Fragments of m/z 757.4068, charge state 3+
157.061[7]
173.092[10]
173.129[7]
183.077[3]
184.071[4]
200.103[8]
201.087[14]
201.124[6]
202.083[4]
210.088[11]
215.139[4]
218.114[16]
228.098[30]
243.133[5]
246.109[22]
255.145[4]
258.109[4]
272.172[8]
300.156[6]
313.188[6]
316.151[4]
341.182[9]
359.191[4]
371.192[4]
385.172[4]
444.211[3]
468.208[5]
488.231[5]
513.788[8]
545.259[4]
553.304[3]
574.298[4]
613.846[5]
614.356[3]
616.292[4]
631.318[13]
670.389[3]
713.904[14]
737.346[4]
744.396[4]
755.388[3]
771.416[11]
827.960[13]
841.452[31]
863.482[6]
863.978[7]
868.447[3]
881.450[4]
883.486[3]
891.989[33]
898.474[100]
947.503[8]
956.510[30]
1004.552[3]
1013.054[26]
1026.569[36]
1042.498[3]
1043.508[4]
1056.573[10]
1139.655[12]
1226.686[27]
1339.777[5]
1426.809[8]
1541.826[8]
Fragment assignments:
y9 898.474
y10 1026.569
y18 2+ 891.989
y8 841.452
y19 2+ 956.510
b2-H2O 228.098
y12 1226.686
y20 2+ 1013.054
b2 246.109
a2 218.114
y14 2+ 713.904
y16 2+ 827.960
y6 631.318
y11 1139.655
y15 2+ 771.416
y21 2+ 1056.573
b3-H2O 341.182
y2 272.172
y14 1426.809
y15 1541.826
y10 2+ 513.788
y19-H2O 2+ 947.503
y17 2+ isotope 863.978
internal SL-CO 173.129
internal SL 201.124
internal LEG 300.156
y17 2+ 863.482
internal LE 243.133
y13 1339.777
b4 488.231
y12 2+ 613.846
b5 545.259
internal LE-CO 215.139
y2-NH3 255.145
internal LDS 316.151
internal LEGA 371.192
y5 574.298
b3 359.191
y9-NH3 881.450
y7 744.396
b6 616.292
internal EGA 258.109
y13 2+ 670.389
b15-NH3 2+ 755.388
Putative peptide: [+57.0215]-TSLEGALDSLSLKGPLGSSQPR (fairly confident, 85%)
Chemical formula: C96H164N28O35 | Error: +3.2 ppm | Intensity explained: 85% | Cleavages seen: 18 of 21 | Neutral mass: 2269.199 Da | Residues whose order the peaks leave open: S18-Q20, P21-R22

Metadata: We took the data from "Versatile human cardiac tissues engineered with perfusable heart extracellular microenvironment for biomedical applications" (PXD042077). The sample is from Sus scrofa domesticus. Peptides were produced with trypsin as the protease. The measurements used Q Exactive HF as the mass spectrometer and HCD for fragmentation.